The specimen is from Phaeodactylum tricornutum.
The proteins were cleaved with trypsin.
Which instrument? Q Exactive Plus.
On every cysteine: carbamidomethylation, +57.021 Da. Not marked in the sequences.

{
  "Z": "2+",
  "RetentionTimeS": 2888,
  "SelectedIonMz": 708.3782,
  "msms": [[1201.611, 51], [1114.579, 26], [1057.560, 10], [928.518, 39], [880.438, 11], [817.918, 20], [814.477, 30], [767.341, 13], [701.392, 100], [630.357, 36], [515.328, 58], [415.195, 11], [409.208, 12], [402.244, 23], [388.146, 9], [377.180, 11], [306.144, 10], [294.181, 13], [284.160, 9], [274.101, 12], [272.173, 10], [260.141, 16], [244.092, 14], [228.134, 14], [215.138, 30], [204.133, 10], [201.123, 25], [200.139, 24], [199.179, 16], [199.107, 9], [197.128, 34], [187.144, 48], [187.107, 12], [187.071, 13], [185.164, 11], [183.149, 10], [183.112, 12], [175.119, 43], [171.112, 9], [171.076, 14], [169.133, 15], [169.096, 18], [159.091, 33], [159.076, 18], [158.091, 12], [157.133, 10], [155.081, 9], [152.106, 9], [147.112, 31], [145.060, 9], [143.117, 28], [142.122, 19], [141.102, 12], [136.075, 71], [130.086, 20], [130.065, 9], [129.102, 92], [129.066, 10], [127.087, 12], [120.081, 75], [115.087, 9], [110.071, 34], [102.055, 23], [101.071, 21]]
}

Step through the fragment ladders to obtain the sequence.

The precursor is at m/z 708.3782, its charge is 2+, and its neutral mass is 1414.742 Da.

y series, reading in from the C-terminus, initial value water plus a proton (19.018):
y1 175.119: +156.101 = R
y(n) 402.244: +227.125 = a gap that could be A + R, or L/I + N, or Q + V
y(n) 515.328: +113.084 = L/I
y(n) 630.357: +115.029 = D
y(n) 701.392: +71.035 = A
y(n) 814.477: +113.085 = L/I
y(n) 928.518: +114.041 = N
y(n) 1057.560: +129.042 = E
y(n) 1114.579: +57.019 = G
y(n) 1201.611: +87.032 = S
Step from the last y ion to MH+: 214.14 = a gap that could be L/I + T

These singly charged ions give only part of the sequence: [214.14]SGENLADL[227.125]R. Read L as L or I.

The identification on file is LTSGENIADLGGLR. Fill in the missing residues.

The gap of 214.14 is LT, calculated 214.132.
The gap of 227.125 is GGL, calculated 227.127.
Peptide mass: 1414.742 Da (calculated).

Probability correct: 99%
Ion assignments:
- 175.119: y1
- 402.244: y4
- 515.328: y5
- 630.357: y6
- 701.392: y7
- 814.477: y8
- 928.518: y9
- 1057.560: y10
- 1114.579: y11
- 1201.611: y12
- 215.138: b2
- 158.091: y1-NH3
- 197.128: b2-H2O
- 284.160: b3-H2O
- 187.144: a2
- 228.134: LGG internal
- 274.101: SGE internal
- 388.146: SGEN internal
- 102.055: immonium E